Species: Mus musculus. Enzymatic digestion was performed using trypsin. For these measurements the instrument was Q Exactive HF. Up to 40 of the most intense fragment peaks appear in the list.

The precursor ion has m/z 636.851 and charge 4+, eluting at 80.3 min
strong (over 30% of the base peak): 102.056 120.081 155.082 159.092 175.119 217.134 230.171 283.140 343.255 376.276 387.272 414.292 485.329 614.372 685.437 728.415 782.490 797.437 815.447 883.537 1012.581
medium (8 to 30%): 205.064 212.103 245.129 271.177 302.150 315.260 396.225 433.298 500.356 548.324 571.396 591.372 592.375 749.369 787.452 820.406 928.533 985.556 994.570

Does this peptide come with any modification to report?
Yes, this peptide carries a TMT 6/10/11-plex tag on the N-terminus and oxidation on M9.

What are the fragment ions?
- imm(E), 102.056
- imm(F), 120.081
- GP internal, 155.082
- y1, 175.119
- GM(ox) internal, 205.064
- PN internal, 212.103
- PF-CO internal, 217.134
- tag ion, 230.171
- PF internal, 245.129
- y2-NH3, 271.177
- PNA internal, 283.140
- GPF internal, 302.150
- a1, 315.260
- b1, 343.255
- y3, 387.272
- PNAL internal, 396.225
- b2, 414.292
- b3, 485.329
- y4, 500.356
- y5, 571.396
- b4, 614.372
- y6, 685.437
- b5, 728.415
- y7, 782.490
- a6, 787.452
- b6-H2O, 797.437
- b6, 815.447
- y8, 883.537
- b7, 928.533
- b8, 985.556
- y9-H2O, 994.570
- y9, 1012.581

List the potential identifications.
(tmt)-IAAENSIGM(ox)GPFVETPNALVIR - secure

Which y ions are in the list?
y1, y3, y4, y5, y6, y7, y8 and y9.